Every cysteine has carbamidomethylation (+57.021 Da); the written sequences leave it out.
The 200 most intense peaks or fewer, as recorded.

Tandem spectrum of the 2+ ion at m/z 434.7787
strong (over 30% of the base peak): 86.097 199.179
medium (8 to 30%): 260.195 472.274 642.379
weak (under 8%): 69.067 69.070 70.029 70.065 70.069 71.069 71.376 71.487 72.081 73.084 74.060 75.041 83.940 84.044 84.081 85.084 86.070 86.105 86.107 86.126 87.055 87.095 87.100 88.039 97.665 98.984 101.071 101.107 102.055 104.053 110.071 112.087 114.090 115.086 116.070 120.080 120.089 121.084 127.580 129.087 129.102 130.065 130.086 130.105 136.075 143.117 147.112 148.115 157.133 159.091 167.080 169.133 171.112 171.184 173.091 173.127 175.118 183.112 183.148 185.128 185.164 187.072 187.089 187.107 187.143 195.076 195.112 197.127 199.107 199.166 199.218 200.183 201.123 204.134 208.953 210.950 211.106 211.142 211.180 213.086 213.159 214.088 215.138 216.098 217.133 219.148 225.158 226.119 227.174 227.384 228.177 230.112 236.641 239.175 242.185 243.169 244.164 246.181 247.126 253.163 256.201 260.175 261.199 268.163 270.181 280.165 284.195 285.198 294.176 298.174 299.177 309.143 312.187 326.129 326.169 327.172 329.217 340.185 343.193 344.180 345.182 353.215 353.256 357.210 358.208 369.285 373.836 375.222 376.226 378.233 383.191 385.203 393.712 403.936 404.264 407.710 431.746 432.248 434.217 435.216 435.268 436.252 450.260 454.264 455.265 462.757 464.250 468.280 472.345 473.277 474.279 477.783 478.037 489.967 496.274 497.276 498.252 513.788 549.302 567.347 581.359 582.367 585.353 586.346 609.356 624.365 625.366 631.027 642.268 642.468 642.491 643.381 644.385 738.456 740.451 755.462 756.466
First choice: ILGLPDLK 99%
Formula: C41H73N9O11
Calculated mass: 867.5430 Da
Mass error: -0.1 ppm
Bond coverage: 7 of 7
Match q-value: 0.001
Neutral mass: 867.543 Da
Peaks accounted for:
imm(P)	70.065
imm(P) iso1	71.069
imm(K-17)	84.081
imm(K-17) iso1	85.084
imm(L/I)	86.097
imm(D)	88.039
imm(K)	101.107
y1-18	129.102
y1-17	130.086
y1-18 iso1	130.105
int. LG-28	143.117
y1	147.112
y1 iso1	148.115
int. LG	171.112
int. LP-28	183.148
a2	199.179
a2 iso1	200.183
int. LP	211.142
int. PD	213.086
int. PD iso1	214.088
b2	227.174
b2 iso1	228.177
y4^2	236.641
y2-18	242.185
y2-17	243.169
a3	256.201
y2	260.195
y2 iso1	261.199
int. GLP	268.163
b3	284.195
b3 iso1	285.198
int. LPD	326.169
int. LPD iso1	327.172
y3-18	357.210
y3	375.222
y3 iso1	376.226
y7^2	378.233
int. GLPD	383.191
y4-18	454.264
y4-18 iso1	455.265
y4	472.274
y4 iso1	473.277
y4 iso2	474.279
y5-18	567.347
a6	581.359
y5	585.353
b6	609.356
y6-18	624.365
y6-18 iso1	625.366
y6	642.379
y6 iso1	643.381
y6 iso2	644.385
y7	755.462
y7 iso1	756.466

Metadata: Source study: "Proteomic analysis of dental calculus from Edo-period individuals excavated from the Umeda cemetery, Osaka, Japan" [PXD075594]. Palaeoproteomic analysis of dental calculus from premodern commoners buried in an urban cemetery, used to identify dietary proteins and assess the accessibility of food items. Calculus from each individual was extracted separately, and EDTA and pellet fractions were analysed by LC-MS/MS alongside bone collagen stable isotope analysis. Calculus (<10 mg) decalcified with EDTA (Tryps-IN protocol); EDTA supernatant and washed pellet fractions digested with trypsin and Lys-C, C18 StageTip cleanup; LC-MS/MS on Orbitrap Q Exactive Plus. Sample conditions: organism: Homo sapiens; material: dental calculus (archaeological). Proteolysis was carried out with trypsin. Spectra from Q Exactive Plus, fragmentation method HCD.